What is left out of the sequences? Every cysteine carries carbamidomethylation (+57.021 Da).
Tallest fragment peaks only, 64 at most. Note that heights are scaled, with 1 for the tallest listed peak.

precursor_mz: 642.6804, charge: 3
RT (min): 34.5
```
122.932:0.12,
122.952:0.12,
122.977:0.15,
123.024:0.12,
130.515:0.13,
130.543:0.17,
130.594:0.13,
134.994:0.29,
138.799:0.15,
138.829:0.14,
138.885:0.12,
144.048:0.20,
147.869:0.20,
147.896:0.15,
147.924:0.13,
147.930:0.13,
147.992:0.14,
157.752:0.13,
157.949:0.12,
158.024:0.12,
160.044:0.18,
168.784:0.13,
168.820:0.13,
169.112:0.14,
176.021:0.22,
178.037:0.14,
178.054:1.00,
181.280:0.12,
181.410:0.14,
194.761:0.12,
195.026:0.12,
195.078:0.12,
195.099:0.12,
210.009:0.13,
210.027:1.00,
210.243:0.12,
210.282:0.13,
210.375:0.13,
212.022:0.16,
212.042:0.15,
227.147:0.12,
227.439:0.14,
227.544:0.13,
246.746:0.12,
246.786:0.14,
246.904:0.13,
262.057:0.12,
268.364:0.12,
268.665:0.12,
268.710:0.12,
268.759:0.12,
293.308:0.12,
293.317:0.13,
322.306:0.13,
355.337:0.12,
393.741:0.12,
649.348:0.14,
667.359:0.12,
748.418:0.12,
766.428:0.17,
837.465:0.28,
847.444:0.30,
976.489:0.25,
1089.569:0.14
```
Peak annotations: 847.444 -> y7, 976.489 -> y8 +E, 1089.569 -> y9 +L, 667.359 -> b6, 766.428 -> b7 +V, 837.465 -> b8 +A, 649.348 -> b6-H2O, 748.418 -> b7-H2O
Candidates: {"FHPLATVALEDTLEEIK": "90%"}
Modifications: none
Formula: C88H140N20O28
Theoretical neutral mass: 1925.0146 Da
Share of listed intensity explained: 14%
Precursor neutral mass: 1925.019 Da

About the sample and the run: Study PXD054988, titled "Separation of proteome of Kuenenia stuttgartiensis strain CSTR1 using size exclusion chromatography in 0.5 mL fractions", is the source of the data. Organism(s): Candidatus Kuenenia stuttgartensis. Sample conditions: run type: fraction series; strain: CSTR1; material: cell extract; extract: size exclusion fraction F4 (0.5 mL); fraction: F4. Digestion enzyme: trypsin. Peptides were fragmented with HCD and the spectra were recorded on Orbitrap Fusion.